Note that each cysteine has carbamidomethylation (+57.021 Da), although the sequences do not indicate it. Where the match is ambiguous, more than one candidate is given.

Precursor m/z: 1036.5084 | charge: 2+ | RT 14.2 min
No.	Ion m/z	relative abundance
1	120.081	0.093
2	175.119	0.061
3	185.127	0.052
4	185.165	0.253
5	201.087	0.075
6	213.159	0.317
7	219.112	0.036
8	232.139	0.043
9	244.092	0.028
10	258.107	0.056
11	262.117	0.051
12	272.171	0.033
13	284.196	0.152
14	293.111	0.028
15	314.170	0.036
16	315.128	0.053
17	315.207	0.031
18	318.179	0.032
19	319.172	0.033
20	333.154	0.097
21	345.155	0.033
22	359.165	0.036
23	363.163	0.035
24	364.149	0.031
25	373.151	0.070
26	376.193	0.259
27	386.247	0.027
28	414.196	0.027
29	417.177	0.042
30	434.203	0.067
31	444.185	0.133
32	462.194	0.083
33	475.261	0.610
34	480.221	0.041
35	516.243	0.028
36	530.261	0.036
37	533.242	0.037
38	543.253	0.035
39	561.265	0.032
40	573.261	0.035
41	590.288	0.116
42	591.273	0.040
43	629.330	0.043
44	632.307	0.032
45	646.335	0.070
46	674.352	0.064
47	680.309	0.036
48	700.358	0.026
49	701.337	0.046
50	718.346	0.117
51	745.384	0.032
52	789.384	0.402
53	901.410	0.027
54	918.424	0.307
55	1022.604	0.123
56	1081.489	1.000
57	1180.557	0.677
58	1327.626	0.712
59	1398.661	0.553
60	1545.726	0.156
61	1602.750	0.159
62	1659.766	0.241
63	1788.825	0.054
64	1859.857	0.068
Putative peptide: VLAEGGFAFVYEAQDVGSGR
Estimated confidence: 99%
Alternatives: none in contention
Modified residues: none; Formula: C93H138N24O30; Theoretical neutral mass: 2071.0011 Da; Intensity explained: 86%; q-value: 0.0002; Order not shown by the fragments: V1-L2
Annotated peaks: imm F at 120.081; y1 at 175.119; int. LA at 185.127; a2 at 185.165; int. AE at 201.087; b2 at 213.159; int. FA at 219.112; y2 at 232.139; int. QD at 244.092; int. AEG at 258.107; int. GGF at 262.117; b3 at 284.196; int. YE at 293.111; int. LAE at 314.170; int. AQD at 315.128; int. AFV at 318.179; y3 at 319.172; int. GGFA at 333.154; y4-NH3 at 359.165; int. YEA at 364.149; y4 at 376.193; int. AQDV at 414.196; y5 at 475.261; y6-NH3 at 573.261; y6 at 590.288; b7 at 674.352; y7 at 718.346; b8 at 745.384; y8 at 789.384; y9 at 918.424; y10 at 1081.489; y11 at 1180.557; y12 at 1327.626; y13 at 1398.661; y14 at 1545.726; y15 at 1602.750; y16 at 1659.766; y17 at 1788.825; y18 at 1859.857

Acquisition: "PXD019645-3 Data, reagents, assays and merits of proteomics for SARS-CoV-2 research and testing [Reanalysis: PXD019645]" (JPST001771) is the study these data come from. Cell lysates digested, peptides fractionated into many fractions (possibly stable isotope labelled), analysed by LC-MS/MS on an Orbitrap Fusion Lumos; reanalysed with MaxQuant. Protease for the digest: trypsin. Mass spectrometer used: Orbitrap Fusion Lumos.